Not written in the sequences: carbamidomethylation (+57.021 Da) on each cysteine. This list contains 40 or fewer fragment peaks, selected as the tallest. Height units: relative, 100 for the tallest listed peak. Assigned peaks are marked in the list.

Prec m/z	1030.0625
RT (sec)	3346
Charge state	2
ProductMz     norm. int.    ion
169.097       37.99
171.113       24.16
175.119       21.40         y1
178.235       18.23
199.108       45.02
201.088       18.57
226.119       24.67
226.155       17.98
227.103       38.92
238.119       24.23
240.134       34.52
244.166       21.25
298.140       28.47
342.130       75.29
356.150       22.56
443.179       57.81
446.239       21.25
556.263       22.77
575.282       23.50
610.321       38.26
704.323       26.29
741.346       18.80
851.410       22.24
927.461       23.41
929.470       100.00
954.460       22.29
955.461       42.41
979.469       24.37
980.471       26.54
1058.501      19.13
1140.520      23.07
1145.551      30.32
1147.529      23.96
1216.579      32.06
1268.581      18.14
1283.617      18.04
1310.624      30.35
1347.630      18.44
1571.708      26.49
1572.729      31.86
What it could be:
#1 DPAAAPATGNKNAHLVSLRR (prob. 60%)
Measured neutral mass: 2058.110 Da

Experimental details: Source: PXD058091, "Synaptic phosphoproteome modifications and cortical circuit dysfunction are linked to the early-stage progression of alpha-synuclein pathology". The sample material stems from Mus musculus. Experimental condition: strain: C57; material: sensorimotor cortex homogenate; treatment: monomeric alpha-synuclein (control); time: 3 months post-injection; extract: phosphopeptide enrichment (PolyMAC). The digestion used trypsin. The instrument in this experiment was Orbitrap Fusion Lumos; ions were fragmented by HCD.